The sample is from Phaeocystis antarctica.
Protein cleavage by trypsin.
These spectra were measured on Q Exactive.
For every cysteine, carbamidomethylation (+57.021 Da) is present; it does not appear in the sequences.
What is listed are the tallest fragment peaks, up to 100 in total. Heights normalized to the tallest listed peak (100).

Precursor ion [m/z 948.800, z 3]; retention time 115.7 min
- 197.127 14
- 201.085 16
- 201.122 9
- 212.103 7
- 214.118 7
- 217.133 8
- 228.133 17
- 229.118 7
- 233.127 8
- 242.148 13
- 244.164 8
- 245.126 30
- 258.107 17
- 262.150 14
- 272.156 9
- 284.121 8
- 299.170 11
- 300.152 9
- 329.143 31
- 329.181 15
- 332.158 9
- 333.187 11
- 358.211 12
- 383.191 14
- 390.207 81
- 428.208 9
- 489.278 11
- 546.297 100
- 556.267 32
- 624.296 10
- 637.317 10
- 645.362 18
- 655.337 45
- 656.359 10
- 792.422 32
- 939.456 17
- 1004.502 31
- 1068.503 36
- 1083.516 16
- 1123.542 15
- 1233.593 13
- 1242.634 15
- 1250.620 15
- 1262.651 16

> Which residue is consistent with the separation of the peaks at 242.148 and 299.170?
The spacing comes out at 57.022. That corresponds to glycine (G), residue mass 57.021.

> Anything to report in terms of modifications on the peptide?
Yep: oxidation on M21.

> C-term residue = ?
R (arginine).

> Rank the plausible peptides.
AVAGEAGVPFISASGSEFVEM[Oxidation]FVGVGASR
Match probability: 0.99
Runners-up: none

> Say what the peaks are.
197.127 int(VP), 201.085 int(EA), 201.122 int(IS), 214.118 int(GVG), 228.133 int(VAG), 229.118 int(VE), 242.148 b3, 245.126 y2-NH3, 258.107 int(AGE), 262.150 y2, 272.156 int(ISA), 299.170 b4, 329.143 int(AGEA), 333.187 y3, 358.211 int(PFI), 390.207 y4, 428.208 b5, 489.278 y5, 546.297 y6, 556.267 b7, 637.317 b8-H2O, 645.362 y7, 655.337 b8, 792.422 y8, 939.456 y9, 1004.502 y10-CH4SO, 1068.503 y10

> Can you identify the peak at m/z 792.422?
mz=792.422; ion=y8; description=the last 8 residues (FVGVGASR), charge 1+

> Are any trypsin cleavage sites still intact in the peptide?
Missed sites: 0.